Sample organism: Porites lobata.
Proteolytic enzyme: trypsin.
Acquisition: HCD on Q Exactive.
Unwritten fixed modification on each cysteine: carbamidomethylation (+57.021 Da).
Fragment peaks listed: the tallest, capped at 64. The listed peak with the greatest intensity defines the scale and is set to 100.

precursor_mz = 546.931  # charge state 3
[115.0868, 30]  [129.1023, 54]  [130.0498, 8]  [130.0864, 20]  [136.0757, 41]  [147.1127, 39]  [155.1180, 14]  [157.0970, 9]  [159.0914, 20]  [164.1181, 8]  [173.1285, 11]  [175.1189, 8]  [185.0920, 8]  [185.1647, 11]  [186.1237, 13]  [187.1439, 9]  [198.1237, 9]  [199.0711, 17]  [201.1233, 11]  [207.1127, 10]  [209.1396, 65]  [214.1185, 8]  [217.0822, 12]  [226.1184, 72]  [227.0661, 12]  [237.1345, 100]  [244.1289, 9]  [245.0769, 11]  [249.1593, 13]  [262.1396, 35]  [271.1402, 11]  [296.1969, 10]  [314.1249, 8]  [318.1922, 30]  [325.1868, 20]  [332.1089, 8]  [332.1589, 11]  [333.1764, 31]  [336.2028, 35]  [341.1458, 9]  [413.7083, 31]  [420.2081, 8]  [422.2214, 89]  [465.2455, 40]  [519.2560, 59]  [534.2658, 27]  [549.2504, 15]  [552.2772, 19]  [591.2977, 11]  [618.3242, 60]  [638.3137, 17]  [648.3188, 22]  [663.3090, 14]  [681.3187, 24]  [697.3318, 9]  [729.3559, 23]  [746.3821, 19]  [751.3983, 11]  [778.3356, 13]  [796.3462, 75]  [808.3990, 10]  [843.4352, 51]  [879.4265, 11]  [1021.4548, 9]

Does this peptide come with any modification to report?
No modification to report.

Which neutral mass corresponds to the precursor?
1637.771 Da, calculated as (m/z − 1.00728) × 3.

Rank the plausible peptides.
- HVVESEDPQVWADK: very strong, 99%

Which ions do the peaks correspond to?
- 237.1345: b2
- 422.2214: y7^2
- 796.3462: b7
- 226.1184: PQ internal
- 209.1396: a2
- 618.3242: y5
- 519.2560: y4
- 129.1023: y1-H2O
- 843.4352: y7
- 465.2455: b4
- 147.1127: y1
- 336.2028: b3
- 262.1396: y2
- 413.7083: y7-NH3^2
- 333.1764: y3
- 318.1922: b3-H2O
- 534.2658: b5-H2O
- 681.3187: b6
- 729.3559: y6-NH3
- 130.0864: y1-NH3
- 159.0914: imm W
- 325.1868: PQV internal
- 552.2772: b5
- 746.3821: y6
- 199.0711: ES-H2O internal
- 663.3090: b6-H2O
- 778.3356: b7-H2O
- 217.0822: ES internal
- 227.0661: ED-H2O internal
- 245.0769: ED internal
- 332.1589: b6-H2O^2
- 1021.4548: b9
- 244.1289: y2-H2O
- 198.1237: PQ-CO internal
- 697.3318: PQVWAD internal
- 341.1458: DPQ internal
- 332.1089: SED internal

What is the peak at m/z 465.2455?
mz=465.2455; ion=b4; description=the first 4 residues (HVVE), charge 1+

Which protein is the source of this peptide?
Glycosyltransferase (PLOB_00009608, A0ABN8QT91), residues 333 to 346; the same sequence is also encoded elsewhere (other genes: 1).

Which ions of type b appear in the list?
b2, b3, b4, b5, b6, b7 and b9.